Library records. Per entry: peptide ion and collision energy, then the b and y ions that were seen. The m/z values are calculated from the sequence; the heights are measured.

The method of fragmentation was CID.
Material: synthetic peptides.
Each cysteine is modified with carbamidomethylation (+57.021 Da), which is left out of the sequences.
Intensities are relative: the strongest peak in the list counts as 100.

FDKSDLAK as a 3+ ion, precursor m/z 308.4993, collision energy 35
147.1128 2 y1+
166.1206 2 y3++
218.1499 10 y2+
239.6185 2 b4++
263.1026 4 b2+
297.1319 14 b5++
331.2340 27 y3+
353.6740 7 b6++
388.7111 100 y7++
446.2609 4 y4+
533.2930 4 y5+
593.2566 1 b5+

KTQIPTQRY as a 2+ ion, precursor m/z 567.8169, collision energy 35
230.1499 11 b2+
332.6743 2 y5++
338.1823 2 y2+
358.2085 2 b3+
453.2456 6 y7++
466.2408 1 y3+
471.2926 16 b4+
477.2800 10 b8++
503.7694 2 y8++
664.3413 100 y5+
777.4254 17 y6+
905.4839 21 y7+
1006.5316 32 y8+

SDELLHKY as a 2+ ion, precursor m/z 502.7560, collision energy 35
182.0812 27 y1+
203.0663 55 b2+
280.6632 3 y4++
310.1761 83 y2+
332.1089 63 b3+
337.2052 4 y5++
401.7265 100 y6++
412.2191 27 b7++
445.1929 51 b4+
447.2350 88 y3+
459.2400 20 y7++
558.2770 23 b5+
560.3191 73 y4+
673.4032 56 y5+
695.3359 60 b6+
802.4457 39 y6+
823.4308 63 b7+
917.4727 3 y7+

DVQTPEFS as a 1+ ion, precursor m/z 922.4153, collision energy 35
382.1609 2 y3+
444.2089 11 b4+
479.2137 100 y4+
541.2617 1 b5+
580.2613 25 y5+
670.3043 9 b6+
708.3199 21 y6+
807.3883 6 y7+
817.3727 94 b7+

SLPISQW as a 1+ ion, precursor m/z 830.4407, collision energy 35
298.1761 1 b3+
333.1557 1 y2+
411.2602 3 b4+
420.1878 4 y3+
498.2922 2 b5+
626.3508 22 b6+
630.3246 100 y5+

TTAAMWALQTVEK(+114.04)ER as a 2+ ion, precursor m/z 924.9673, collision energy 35
274.1397 2 b3+
304.1616 12 y2+
345.1768 4 b4+
476.2173 8 b5+
502.2620 2 y7++
546.2994 51 y3+
558.8040 2 y8++
594.3226 2 y9++
662.2966 16 b6+
675.3420 88 y4+
687.3622 9 y10++
733.3338 19 b7+
752.8824 16 y11++
773.3901 2 b13++
774.4105 49 y5+
788.4011 14 y12++
823.9196 17 y13++
837.9114 19 b14++
846.4178 20 b8+
874.4434 5 y14++
875.4581 100 y6+
974.4764 16 b9+
1003.5167 87 y7+
1075.5240 16 b10+
1116.6007 89 y8+
1174.5925 6 b11+
1187.6378 90 y9+
1303.6351 10 b12+
1373.7172 53 y10+
1504.7577 11 y11+
1545.7729 9 b13+
1646.8319 1 y13+
1674.8156 14 b14+

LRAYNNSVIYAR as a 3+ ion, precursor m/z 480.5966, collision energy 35
175.1190 2 y1+
246.1561 4 y2+
261.6554 11 y4++
311.1896 7 y5++
354.7056 4 y6++
366.6930 6 b6++
409.2194 32 y3+
410.2090 36 b7++
411.7271 7 y7++
459.7432 43 b8++
468.7485 20 y8++
516.2853 19 b9++
522.3035 100 y4+
550.2802 1 y9++
585.7988 2 y10++
597.8170 2 b10++
618.3358 2 b5+
621.3719 22 y5+
633.3355 5 b11++
663.8493 4 y11++
708.4039 4 y6+
732.3787 10 b6+
819.4108 6 b7+
918.4792 8 b8+